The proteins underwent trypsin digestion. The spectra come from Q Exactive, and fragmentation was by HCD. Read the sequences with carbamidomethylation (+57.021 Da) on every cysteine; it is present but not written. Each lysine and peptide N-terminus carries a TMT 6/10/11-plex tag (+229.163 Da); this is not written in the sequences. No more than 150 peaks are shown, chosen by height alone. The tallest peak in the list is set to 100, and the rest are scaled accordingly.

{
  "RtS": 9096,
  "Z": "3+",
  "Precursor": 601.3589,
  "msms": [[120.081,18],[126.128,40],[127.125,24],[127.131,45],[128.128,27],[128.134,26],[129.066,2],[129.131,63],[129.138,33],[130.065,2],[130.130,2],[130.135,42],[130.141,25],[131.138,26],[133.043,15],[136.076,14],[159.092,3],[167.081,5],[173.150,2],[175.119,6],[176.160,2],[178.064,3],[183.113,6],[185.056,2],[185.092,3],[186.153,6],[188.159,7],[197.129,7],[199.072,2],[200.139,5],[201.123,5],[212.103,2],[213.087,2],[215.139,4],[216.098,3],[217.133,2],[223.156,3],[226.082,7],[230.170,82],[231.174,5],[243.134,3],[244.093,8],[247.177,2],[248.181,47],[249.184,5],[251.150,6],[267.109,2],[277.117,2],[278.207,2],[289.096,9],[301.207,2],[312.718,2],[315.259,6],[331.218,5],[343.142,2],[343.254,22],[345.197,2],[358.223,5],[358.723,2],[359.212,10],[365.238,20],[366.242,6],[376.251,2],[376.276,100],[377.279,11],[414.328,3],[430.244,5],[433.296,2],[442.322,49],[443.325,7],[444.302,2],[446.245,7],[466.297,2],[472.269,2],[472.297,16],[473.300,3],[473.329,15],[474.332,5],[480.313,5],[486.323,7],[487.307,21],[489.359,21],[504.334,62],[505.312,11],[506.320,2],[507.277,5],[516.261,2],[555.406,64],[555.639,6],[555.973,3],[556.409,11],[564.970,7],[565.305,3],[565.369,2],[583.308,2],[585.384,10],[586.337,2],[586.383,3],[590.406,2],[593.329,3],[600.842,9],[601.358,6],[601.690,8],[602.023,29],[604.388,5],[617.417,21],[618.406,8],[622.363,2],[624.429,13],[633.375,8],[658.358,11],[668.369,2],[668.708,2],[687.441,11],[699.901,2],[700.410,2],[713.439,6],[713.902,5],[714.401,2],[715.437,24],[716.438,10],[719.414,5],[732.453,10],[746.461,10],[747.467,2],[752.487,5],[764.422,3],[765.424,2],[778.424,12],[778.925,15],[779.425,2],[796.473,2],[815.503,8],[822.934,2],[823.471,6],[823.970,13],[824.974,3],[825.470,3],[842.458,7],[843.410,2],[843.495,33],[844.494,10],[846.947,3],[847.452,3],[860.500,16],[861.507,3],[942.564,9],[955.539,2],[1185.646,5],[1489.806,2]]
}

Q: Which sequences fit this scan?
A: LVLCQVNEIQK
Est. probability: 99%
Other contenders: n/a

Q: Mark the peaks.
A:
mz,ion
126.128,reporter ion
127.125,reporter ion
127.131,reporter ion
128.128,reporter ion
128.134,reporter ion
129.131,reporter ion
129.138,reporter ion
130.130,reporter ion
130.135,reporter ion
130.141,reporter ion
131.138,reporter ion
133.043,immonium C(cam)
215.139,internal EI-CO
216.098,internal NE-CO
226.082,internal NE-H2O
230.170,whole tag
231.174,whole tag iso1
243.134,internal EI
244.093,internal NE
289.096,internal CQ
315.259,a1
343.254,b1
376.276,y1
377.279,y1 iso1
414.328,a2
442.322,b2
443.325,b2 iso1
486.323,y2-H2O
487.307,y2-NH3
504.334,y2
555.406,b3
556.409,b3 iso1
601.358,prec+++
601.690,prec+++ iso1
617.417,y3
687.441,a4
715.437,b4
716.438,b4 iso1
746.461,y4
747.467,y4 iso1
815.503,a5
843.495,b5
844.494,b5 iso1
860.500,y5
861.507,y5 iso1
942.564,b6
1185.646,b8

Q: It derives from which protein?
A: Keratin, type I cytoskeletal 23 (KRT23, Q9C075), residues 410 to 420.